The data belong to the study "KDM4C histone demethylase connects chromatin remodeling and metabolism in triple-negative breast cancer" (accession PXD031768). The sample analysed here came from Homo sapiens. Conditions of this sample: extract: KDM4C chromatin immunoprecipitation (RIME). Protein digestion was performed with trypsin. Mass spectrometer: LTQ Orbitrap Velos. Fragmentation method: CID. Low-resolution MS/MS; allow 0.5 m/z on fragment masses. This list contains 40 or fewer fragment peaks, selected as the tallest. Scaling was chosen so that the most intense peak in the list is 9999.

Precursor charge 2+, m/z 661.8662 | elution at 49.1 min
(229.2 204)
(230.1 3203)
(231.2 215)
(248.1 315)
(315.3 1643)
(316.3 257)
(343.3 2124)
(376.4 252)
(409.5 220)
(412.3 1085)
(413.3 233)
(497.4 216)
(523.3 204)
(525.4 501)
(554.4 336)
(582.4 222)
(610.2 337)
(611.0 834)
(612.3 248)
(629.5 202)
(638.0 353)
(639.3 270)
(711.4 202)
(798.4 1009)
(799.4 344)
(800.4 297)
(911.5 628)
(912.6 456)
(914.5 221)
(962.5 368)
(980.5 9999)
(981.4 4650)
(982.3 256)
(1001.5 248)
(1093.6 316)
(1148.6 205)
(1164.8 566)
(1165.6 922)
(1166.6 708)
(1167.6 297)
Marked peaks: 523.3 (y5) | 610.2 (y6) | 711.4 (y7) | 798.4 (y8) | 911.5 (y9) | 980.5 (y10) | 343.3 (b1) | 412.3 (b2) | 525.4 (b3) | 612.3 (b4) | 800.4 (b6) | 914.5 (b8) | 1001.5 (b9) | 1148.6 (b10) | 962.5 (y10-H2O) | 315.3 (a1) | 497.4 (a3) | 413.3 (b2 M+1) | 799.4 (y8 M+1) | 912.6 (y9 M+1) | 981.4 (y10 M+1)
Likeliest peptide: [TMT6plex]-IS[Dehydrated]ISTSGGSFR - 0.90
Modifications: a TMT 6/10/11-plex tag on the N-terminus and dehydration on S2 | Elemental formula: C55[13C]4H96N15[15N]O18 | Cleavages seen: 9 of 10 | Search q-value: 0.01 | Organism: Homo sapiens | Order taken from the database: none